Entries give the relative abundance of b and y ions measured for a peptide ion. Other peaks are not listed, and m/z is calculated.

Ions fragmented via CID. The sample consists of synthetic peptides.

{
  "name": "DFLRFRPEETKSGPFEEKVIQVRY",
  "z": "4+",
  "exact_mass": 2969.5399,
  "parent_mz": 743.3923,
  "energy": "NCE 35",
  "mz": [219.129, 263.103, 279.157, 283.158, 302.524, 311.508, 338.182, 340.182, 345.538, 354.522, 376.187, 388.552, 389.235, 397.537, 418.232, 431.219, 437.251, 437.575, 453.282, 517.803, 517.944, 531.280, 532.288, 554.286, 560.642, 565.309, 582.325, 594.325, 595.801, 637.339, 646.323, 646.325, 655.859, 678.393, 679.356, 680.353, 689.337, 704.385, 710.373, 712.704, 732.036, 732.896, 764.738, 765.059, 776.412, 777.462, 782.399, 802.753, 813.760, 830.926, 835.457, 840.459, 845.439, 865.794, 878.462, 890.983, 903.489, 904.460, 905.557, 930.496, 932.510, 952.512, 955.505, 968.981, 1020.026, 1033.503, 1034.599, 1061.553, 1068.552, 1097.550, 1146.603, 1163.642, 1190.595, 1203.626, 1220.137, 1267.656, 1291.643, 1310.710, 1317.190, 1354.730, 1395.240, 1407.763, 1428.264, 1464.785, 1551.817, 1563.791],
  "relInt": [1, 1, 1, 1, 1, 1, 4, 1, 1, 1, 1, 1, 1, 1, 6, 2, 8, 8, 6, 9, 9, 8, 5, 1, 3, 31, 4, 11, 8, 8, 21, 21, 4, 100, 44, 16, 35, 5, 24, 7, 39, 31, 2, 73, 8, 91, 6, 25, 4, 4, 5, 11, 17, 1, 11, 11, 4, 17, 27, 4, 2, 3, 7, 69, 6, 44, 31, 2, 6, 8, 2, 3, 1, 1, 1, 1, 1, 1, 1, 1, 1, 1, 1, 1, 1, 1],
  "assignment": ["y3++", "b2", "b6+++", "y4++", "y7+++", "b7+++", "y2", "b5++", "y8+++", "b8+++", "b3", "y9+++", "y6++", "b9+++", "b6++", "b10+++", "y3", "y10+++", "y7++", "y8++", "y13+++", "b8++", "b4", "b14+++", "y14+++", "y4", "y9++", "y15+++", "b9++", "y16+++", "b16+++", "b10++", "y10++", "y5", "b5", "y17+++", "b17+++", "y11++", "b11++", "y18+++", "b18+++", "y12++", "y19+++", "b19+++", "y13++", "y6", "b13++", "b20+++", "y20+++", "b14++", "b6", "y14++", "b21+++", "y21+++", "b22+++", "y15++", "y22+++", "b15++", "y7", "b23+++", "b7", "y23+++", "y16++", "b16++", "y17++", "b17++", "y8", "b8", "y18++", "b18++", "y19++", "y9", "b9", "b20++", "y20++", "b21++", "b10", "y10", "b22++", "y22++", "b23++", "y11", "y23++", "y12", "y13", "b13"]
}

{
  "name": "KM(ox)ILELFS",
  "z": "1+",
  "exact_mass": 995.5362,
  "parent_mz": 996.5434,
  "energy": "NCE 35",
  "mz": [366.202, 389.222, 495.245, 502.306, 608.329, 631.348, 721.413, 744.432, 868.448, 891.501],
  "relInt": [1, 2, 1, 5, 1, 15, 2, 47, 3, 100],
  "assignment": ["y3", "b3", "y4", "b4", "y5", "b5", "y6", "b6", "y7", "b7"]
}

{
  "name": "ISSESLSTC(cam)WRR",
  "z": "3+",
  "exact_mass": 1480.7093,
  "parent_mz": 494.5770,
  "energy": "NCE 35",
  "mz": [166.114, 175.119, 201.123, 259.153, 288.155, 331.220, 339.169, 389.693, 417.198, 433.208, 504.230, 517.299, 533.267, 597.788, 617.314, 641.304, 654.306, 677.330, 684.820, 704.346, 778.378, 805.394, 865.410, 965.424, 978.494, 1194.568],
  "relInt": [1, 1, 8, 1, 1, 1, 1, 1, 2, 3, 1, 4, 9, 7, 3, 100, 1, 3, 42, 1, 1, 1, 1, 1, 1, 1],
  "assignment": ["y2++", "y1", "b2", "y3++", "b3", "y2", "y4++", "y5++", "b4", "y6++", "b5", "y3", "y8++", "y9++", "b6", "y10++", "b11++", "y4", "y11++", "b7", "y5", "b8", "y6", "b9", "y7", "y9"]
}

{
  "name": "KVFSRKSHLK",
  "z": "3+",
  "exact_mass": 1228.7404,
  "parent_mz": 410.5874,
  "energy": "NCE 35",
  "mz": [147.113, 228.171, 260.197, 309.690, 373.737, 375.239, 428.262, 485.783, 501.796, 542.325, 551.330, 612.383, 768.484, 855.516],
  "relInt": [4, 1, 3, 1, 2, 1, 2, 9, 48, 57, 100, 1, 1, 1],
  "assignment": ["y1", "b2", "y2", "b5++", "b6++", "b3", "y7++", "b8++", "y8++", "b9++", "y9++", "y5", "y6", "y7"]
}

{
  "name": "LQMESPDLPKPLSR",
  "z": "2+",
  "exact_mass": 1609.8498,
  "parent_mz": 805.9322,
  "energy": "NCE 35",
  "mz": [242.150, 373.190, 375.235, 472.288, 502.233, 511.803, 555.319, 570.292, 589.265, 600.383, 618.818, 619.841, 675.360, 685.361, 686.318, 697.436, 718.876, 749.390, 810.520, 914.429, 925.547, 1011.482, 1022.599, 1109.631, 1139.577, 1236.629, 1238.674, 1349.713, 1369.714, 1436.745],
  "relInt": [7, 5, 2, 62, 7, 8, 31, 2, 15, 12, 1, 11, 4, 64, 16, 74, 5, 4, 20, 35, 5, 2, 100, 49, 12, 2, 20, 5, 23, 3],
  "assignment": ["b2", "b3", "y3", "y4", "b4", "y9++", "y10++", "b10++", "b5", "y5", "b11++", "y11++", "b12++", "y12++", "b6", "y6", "b13++", "y13++", "y7", "b8", "y8", "b9", "y9", "y10", "b10", "b11", "y11", "b12", "y12", "b13"]
}

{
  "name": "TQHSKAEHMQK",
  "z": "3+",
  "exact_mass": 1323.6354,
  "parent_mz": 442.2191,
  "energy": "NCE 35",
  "mz": [138.089, 147.113, 184.090, 227.606, 230.114, 272.139, 275.171, 291.653, 327.172, 367.172, 372.179, 391.693, 406.212, 436.226, 460.223, 479.742, 525.743, 543.271, 548.272, 582.299, 589.772, 612.301, 653.337, 672.313, 743.350, 782.379, 871.445, 919.438, 958.477],
  "relInt": [1, 2, 1, 1, 10, 3, 1, 2, 3, 4, 5, 6, 6, 100, 7, 12, 7, 4, 81, 3, 14, 1, 1, 2, 1, 1, 1, 1, 1],
  "assignment": ["y2++", "y1", "b3++", "b4++", "b2", "y4++", "y2", "b5++", "b6++", "b3", "y6++", "b7++", "y3", "y7++", "b8++", "y8++", "b9++", "y4", "y9++", "b5", "b10++", "y10++", "b6", "y5", "y6", "b7", "y7", "b8", "y8"]
}

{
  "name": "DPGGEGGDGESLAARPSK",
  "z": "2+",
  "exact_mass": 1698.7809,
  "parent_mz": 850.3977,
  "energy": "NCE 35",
  "mz": [327.130, 331.198, 456.173, 487.299, 508.280, 513.194, 558.336, 570.215, 622.815, 629.373, 685.242, 685.303, 687.336, 715.847, 742.264, 742.457, 744.358, 777.345, 792.884, 829.489, 871.306, 958.338, 958.532, 1015.553, 1130.580, 1142.460, 1187.601, 1213.497, 1244.623, 1369.598, 1487.708, 1553.683],
  "relInt": [1, 1, 1, 1, 1, 1, 1, 2, 1, 1, 3, 3, 1, 1, 1, 1, 9, 1, 100, 1, 1, 1, 1, 5, 1, 1, 1, 1, 2, 1, 1, 1],
  "assignment": ["b4", "y3", "b5", "y4", "y10++", "b6", "y5", "b7", "y13++", "y6", "b8", "b15++", "y14++", "y15++", "b9", "y7", "y16++", "b17++", "y17++", "y8", "b10", "b11", "y9", "y10", "y11", "b13", "y12", "b14", "y13", "b15", "y16", "b17"]
}

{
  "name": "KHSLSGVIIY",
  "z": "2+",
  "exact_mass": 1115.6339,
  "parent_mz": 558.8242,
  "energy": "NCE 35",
  "mz": [182.081, 266.161, 277.158, 295.165, 353.193, 355.203, 408.249, 411.745, 466.277, 468.287, 507.318, 553.309, 564.339, 610.331, 651.371, 709.399, 764.455, 822.483, 851.487, 935.567, 988.546],
  "relInt": [8, 2, 1, 15, 1, 1, 2, 31, 3, 100, 1, 1, 1, 1, 1, 10, 1, 43, 1, 23, 1],
  "assignment": ["y1", "b2", "b5++", "y2", "b3", "b7++", "y3", "b8++", "b4", "b9++", "y4", "b5", "y5", "b6", "y6", "b7", "y7", "b8", "y8", "b9", "y9"]
}

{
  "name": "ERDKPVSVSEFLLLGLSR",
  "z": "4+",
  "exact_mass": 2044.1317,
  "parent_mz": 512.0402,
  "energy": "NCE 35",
  "mz": [175.119, 177.096, 188.121, 201.093, 242.470, 262.151, 265.140, 271.480, 273.174, 286.151, 304.503, 329.716, 333.514, 363.201, 375.235, 376.528, 386.258, 401.178, 432.257, 456.251, 459.792, 463.245, 499.767, 500.940, 524.313, 529.273, 538.635, 545.341, 557.642, 564.288, 567.830, 587.337, 595.337, 617.364, 637.822, 639.370, 658.425, 660.880, 694.364, 710.414, 725.394, 750.906, 771.509, 807.448, 812.426, 835.959, 892.501, 911.495, 918.577],
  "relInt": [1, 1, 1, 1, 1, 4, 1, 1, 9, 1, 1, 5, 1, 1, 9, 3, 1, 1, 73, 2, 2, 10, 2, 36, 1, 2, 73, 19, 25, 2, 1, 1, 12, 1, 12, 3, 5, 1, 47, 1, 1, 100, 1, 1, 1, 3, 1, 1, 1],
  "assignment": ["y1", "b4+++", "y3++", "b3++", "b6+++", "y2", "b4++", "b7+++", "y5++", "b2", "b8+++", "y6++", "b9+++", "b6++", "y3", "b10+++", "y7++", "b3", "y4", "b8++", "y8++", "b12+++", "b9++", "b13+++", "y9++", "b4", "b14+++", "y5", "b15+++", "b10++", "y10++", "y16+++", "b16+++", "y11++", "b11++", "y17+++", "y6", "y12++", "b12++", "y13++", "b6", "b13++", "y7", "b14++", "b7", "b15++", "b16++", "b8", "y8"]
}